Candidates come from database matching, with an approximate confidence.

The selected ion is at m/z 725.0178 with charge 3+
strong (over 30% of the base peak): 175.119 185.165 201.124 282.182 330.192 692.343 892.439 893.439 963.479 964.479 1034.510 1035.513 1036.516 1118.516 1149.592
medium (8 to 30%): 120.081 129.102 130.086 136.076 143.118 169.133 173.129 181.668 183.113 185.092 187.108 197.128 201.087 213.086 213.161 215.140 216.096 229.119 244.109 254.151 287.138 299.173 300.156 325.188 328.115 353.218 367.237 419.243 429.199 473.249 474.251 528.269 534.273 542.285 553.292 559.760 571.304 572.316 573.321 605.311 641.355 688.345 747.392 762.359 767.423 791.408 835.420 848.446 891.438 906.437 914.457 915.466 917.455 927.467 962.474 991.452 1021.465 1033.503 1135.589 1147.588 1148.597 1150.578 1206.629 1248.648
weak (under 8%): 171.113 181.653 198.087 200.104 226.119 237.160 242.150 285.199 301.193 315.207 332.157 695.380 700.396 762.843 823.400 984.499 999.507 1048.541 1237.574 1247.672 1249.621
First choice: VEAEVLSQAQPDDVSADMLR - 99%
PTMs: none
Molecular formula: C90H149N25O35S
Calculated mass: 2172.0369 Da
Precursor error: -2.4 ppm
Backbone bonds with an ion: 14 of 19
Protein: Glycerol-3-phosphate dehydrogenase 2 (glpD2, P9WN79)
Species: Mycobacterium tuberculosis
Stretches of unproven order: V1-E2, S7-Q10, M18-L19
Ion assignments: 1118.516 -> y10, 692.343 -> y6, 175.119 -> y1, 201.124 -> a2, 906.437 -> y8, 791.408 -> y7, 328.115 -> internal PDD, 229.119 -> b2, 300.156 -> b3, 1021.465 -> y9, 528.269 -> b5, 419.243 -> y3, 429.199 -> b4, 605.311 -> y5, 559.760 -> y10^2+, 641.355 -> b6, 534.273 -> y4, 287.138 -> internal SQA, 1249.621 -> b12-H2O, 823.400 -> y15^2+

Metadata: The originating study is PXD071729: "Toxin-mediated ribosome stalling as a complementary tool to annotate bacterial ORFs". Material from Mycobacterium tuberculosis H37Rv was analysed. The digestion used trypsin. Data acquired on Orbitrap Eclipse.